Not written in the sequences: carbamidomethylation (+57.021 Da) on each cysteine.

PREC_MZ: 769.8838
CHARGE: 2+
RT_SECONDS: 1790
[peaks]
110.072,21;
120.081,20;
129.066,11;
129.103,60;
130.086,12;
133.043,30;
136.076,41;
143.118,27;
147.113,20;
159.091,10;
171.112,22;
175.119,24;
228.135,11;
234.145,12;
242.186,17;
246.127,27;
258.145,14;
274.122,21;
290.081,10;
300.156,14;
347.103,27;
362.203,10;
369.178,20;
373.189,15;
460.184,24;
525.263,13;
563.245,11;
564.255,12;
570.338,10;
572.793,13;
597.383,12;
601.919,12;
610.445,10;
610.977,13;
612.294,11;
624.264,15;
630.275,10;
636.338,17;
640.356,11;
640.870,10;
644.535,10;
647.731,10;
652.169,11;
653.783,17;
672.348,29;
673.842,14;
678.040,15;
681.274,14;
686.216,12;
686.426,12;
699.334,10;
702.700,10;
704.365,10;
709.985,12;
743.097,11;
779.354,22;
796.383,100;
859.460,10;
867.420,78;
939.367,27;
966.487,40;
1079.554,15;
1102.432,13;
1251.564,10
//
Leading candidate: IGECLVAPSSYQSK
Match probability: 0.99
Other possibilities: none close
Mods: only the fixed ones
Molecular formula: C66H107N17O23S
Calculated monoisotopic mass: 1537.7446 Da
Bonds covered: 12 of 13
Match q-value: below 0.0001
Explained peaks: {"y1": 147.113, "y2": 234.145, "y3": 362.203, "y4": 525.263, "y5": 612.294, "y6": 699.334, "y7": 796.383, "y8": 867.420, "y9": 966.487, "y10": 1079.554, "b2": 171.112, "b3": 300.156, "b4": 460.184, "b6": 672.348, "y1-H2O": 129.103, "y1-NH3": 130.086, "y7-NH3": 779.354, "a2": 143.118, "int CL-CO": 246.127, "int CL": 274.122, "int EC": 290.081, "int GEC": 347.103, "int CLV": 373.189, "int PSSYQ": 563.245, "C(cam) immonium": 133.043, "Y immonium": 136.076}

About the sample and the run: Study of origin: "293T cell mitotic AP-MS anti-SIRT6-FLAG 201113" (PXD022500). Species sampled: Homo sapiens. Conditions of this sample: strain: HEK293T; material: cells; treatment: paclitaxel (mitotic arrest); time: mitosis; medium: DMEM with 10% fetal bovine serum; extract: anti-FLAG immunoprecipitation, in-gel digest. The digesting enzyme was trypsin. Run on Q Exactive HF, fragmented with HCD.